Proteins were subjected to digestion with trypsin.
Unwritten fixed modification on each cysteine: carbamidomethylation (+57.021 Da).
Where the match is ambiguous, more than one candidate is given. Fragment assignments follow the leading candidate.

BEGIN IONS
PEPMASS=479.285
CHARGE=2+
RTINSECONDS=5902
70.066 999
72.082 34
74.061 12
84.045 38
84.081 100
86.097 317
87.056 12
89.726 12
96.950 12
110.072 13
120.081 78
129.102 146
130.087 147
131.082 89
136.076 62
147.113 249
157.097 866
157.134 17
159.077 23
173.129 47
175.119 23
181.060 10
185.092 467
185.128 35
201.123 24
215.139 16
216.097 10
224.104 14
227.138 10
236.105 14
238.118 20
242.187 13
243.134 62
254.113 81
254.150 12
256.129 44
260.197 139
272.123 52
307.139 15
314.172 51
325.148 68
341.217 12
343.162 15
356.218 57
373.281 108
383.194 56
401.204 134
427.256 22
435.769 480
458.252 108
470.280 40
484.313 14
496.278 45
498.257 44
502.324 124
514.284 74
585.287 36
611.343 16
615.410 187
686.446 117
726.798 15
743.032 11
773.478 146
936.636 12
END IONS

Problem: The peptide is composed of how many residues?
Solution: It has 9 residues.

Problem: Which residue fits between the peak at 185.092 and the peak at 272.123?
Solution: The spacing comes out at 87.031. That corresponds to serine (S), residue mass 87.032.

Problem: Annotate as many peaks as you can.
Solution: 147.11 = y1 | 260.20 = y2 | 373.28 = y3 | 502.32 = y4 | 615.41 = y5 | 686.45 = y6 | 773.48 = y7 | 435.77 = y8^2 | 185.09 = b2 | 272.12 = b3 | 343.16 = b4 | 585.29 = b6 | 129.10 = y1-H2O | 130.09 = y1-NH3 | 242.19 = y2-H2O | 484.31 = y4-H2O | 427.26 = y8-NH3^2 | 254.11 = b3-H2O | 325.15 = b4-H2O | 157.10 = a2 | 470.28 = precursor-H2O^2 | 131.08 = SA-CO internal | 157.13 = AI-CO internal | 159.08 = SA internal | 185.13 = AI internal | 215.14 = IE-CO internal | 238.12 = PSA-H2O internal | 243.13 = IE internal | 256.13 = PSA internal | 314.17 = AIE internal | 356.22 = IEI internal | 401.20 = SAIE internal | 498.26 = PSAIE internal | 611.34 = PSAIEI internal | 70.07 = imm P | 84.05 = imm E-H2O | 84.08 = imm K-NH3 | 86.10 = imm L/I

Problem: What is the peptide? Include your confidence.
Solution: SPSAIEILK (0.99)

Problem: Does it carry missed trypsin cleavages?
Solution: The peptide contains none.

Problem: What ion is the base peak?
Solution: m/z 70.066 represents imm P, namely the immonium ion of proline.